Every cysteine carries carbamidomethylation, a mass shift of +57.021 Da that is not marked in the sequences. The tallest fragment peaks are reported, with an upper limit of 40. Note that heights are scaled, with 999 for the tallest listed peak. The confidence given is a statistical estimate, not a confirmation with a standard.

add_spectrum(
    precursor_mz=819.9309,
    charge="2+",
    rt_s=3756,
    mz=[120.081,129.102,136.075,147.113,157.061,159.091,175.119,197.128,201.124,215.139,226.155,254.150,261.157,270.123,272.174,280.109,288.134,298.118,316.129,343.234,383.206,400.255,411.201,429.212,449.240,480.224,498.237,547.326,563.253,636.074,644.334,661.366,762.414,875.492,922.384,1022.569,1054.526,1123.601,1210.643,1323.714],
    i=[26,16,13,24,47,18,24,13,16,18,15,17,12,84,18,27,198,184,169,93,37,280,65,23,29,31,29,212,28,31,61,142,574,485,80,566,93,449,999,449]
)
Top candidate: EWLSTFLTNFGPVK
Posterior probability: 0.99
PTMs: none | Monoisotopic mass: 1637.8453 Da | Error: +1.2 ppm | Share of listed intensity explained: 91% | Protein match: acetyl-CoA carboxytransferase (PPAR00522_LOCUS15319, A0A7S0YKQ0)
Labelled peaks:
immonium F: 120.081
y1-H2O: 129.102
y1: 147.113
immonium W: 159.091
internal PV: 197.128
internal LS: 201.124
internal LT: 215.139
internal GPV: 254.150
a2: 288.134
b2-H2O: 298.118
b2: 316.129
y3: 343.234
y4: 400.255
b3-H2O: 411.201
b3: 429.212
internal LSTF: 449.240
b4-H2O: 498.237
y5: 547.326
y6-NH3: 644.334
y6: 661.366
y7: 762.414
y8: 875.492
y9: 1022.569
y10: 1123.601
y11: 1210.643
y12: 1323.714

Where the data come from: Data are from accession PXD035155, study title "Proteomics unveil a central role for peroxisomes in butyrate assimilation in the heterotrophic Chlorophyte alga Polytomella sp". Sample from Polytomella sp. SAG 198.80. Sample conditions: strain: SAG 198.80; material: cells; medium: HAP medium with acetate (1 gC/L); time: exponential growth phase. Peptides were produced with trypsin as the protease. What were the spectra measured on? Q Exactive HF.